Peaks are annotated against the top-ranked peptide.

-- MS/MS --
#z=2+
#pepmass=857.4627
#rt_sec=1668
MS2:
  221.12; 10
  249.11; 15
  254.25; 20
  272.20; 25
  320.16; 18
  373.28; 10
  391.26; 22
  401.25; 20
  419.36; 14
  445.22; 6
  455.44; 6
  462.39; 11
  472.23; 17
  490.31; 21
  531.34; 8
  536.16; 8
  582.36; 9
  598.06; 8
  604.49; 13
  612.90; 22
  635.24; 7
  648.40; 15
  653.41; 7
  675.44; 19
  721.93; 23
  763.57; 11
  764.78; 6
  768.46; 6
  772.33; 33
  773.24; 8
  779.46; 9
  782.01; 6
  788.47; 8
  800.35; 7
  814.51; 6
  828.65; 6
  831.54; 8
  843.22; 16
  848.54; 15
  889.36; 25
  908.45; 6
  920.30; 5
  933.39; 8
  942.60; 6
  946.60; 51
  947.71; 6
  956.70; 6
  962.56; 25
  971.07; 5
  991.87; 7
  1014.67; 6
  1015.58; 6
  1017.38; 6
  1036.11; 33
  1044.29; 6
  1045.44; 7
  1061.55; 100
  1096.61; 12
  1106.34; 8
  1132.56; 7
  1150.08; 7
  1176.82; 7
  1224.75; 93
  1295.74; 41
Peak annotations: 604.49 is y5, 675.44 is y6, 788.47 is y7, 445.22 is y8 2+, 946.60 is y9, 1061.55 is y10, 531.34 is y10 2+, 1224.75 is y11, 612.90 is y11 2+, 1295.74 is y12, 648.40 is y12 2+, 721.93 is y13 2+, 772.33 is y14 2+, 272.20 is b3, 419.36 is b4, 490.31 is b5, 653.41 is b6, 768.46 is b7, 763.57 is y14-H2O 2+, 254.25 is b3-H2O, 401.25 is b4-H2O, 472.23 is b5-H2O, 635.24 is b6-H2O, 908.45 is b9-H2O, 391.26 is a4, 462.39 is a5, 848.54 is p-H2O 2+, 947.71 is y9 isotope
Peptide candidates:
  AVTFAYN(deam)GTIASTLRK - firm
Elemental formula: C77H124N20O24 | Calculated mass: 1712.9097 Da | Mass error: +0.6 ppm | Share of listed intensity explained: 65% | Bond coverage: 10 of 15 | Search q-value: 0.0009 | Protein's organism: Caenorhabditis elegans | Precursor neutral mass: 1712.911 Da

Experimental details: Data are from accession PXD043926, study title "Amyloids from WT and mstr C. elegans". Sample origin: Caenorhabditis elegans. Recorded for this sample: strain: N2; genotype: wild type; material: whole worms; time: young adult; extract: amyloid enrichment (water-recovered, NaCl-precipitated insoluble fraction). Proteins were cut into peptides with trypsin. Tandem mass spectra were obtained on Orbitrap Fusion Lumos by means of HCD fragmentation. Fragment tolerance: 0.5 m/z.